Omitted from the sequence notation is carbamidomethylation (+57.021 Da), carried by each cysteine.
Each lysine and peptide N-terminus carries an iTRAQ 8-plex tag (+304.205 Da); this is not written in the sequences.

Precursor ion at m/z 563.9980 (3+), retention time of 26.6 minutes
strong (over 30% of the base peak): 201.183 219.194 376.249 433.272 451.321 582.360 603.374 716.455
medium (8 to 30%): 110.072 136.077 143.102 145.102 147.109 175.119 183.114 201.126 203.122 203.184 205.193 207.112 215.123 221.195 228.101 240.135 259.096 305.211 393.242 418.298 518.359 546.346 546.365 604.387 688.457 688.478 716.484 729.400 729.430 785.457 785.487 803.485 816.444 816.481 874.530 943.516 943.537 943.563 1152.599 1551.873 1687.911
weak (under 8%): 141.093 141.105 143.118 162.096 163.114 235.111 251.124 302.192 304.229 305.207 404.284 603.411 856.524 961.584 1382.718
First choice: AGIGLSASFMK
Estimated confidence: 0.99
Modified residues: only the fixed ones
Formula: C62[13C]14H128N18[15N]2O20S
Monoisotopic mass: 1688.9745 Da
Precursor mass error: -1.4 ppm
Cleavages seen: 10 of 10
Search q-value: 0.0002
Fragment annotation: 305.211 whole tag, 376.249 b1, 433.272 b2, 451.321 y1, 518.359 a3, 546.346 b3, 582.360 y2, 603.374 b4, 716.455 b5, 729.430 y3, 785.487 b6-H2O, 803.485 b6, 816.444 y4, 856.524 b7-H2O, 874.530 b7, 943.563 b8-H2O

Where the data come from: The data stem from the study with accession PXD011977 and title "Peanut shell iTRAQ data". The sample under study is from Arachis hypogaea. The sample: run type: fraction series; material: shell; extract: high-pH reversed-phase peptide fraction; itraq channels: mixed treatment conditions. The protease here was trypsin. Data were collected on TripleTOF 5600.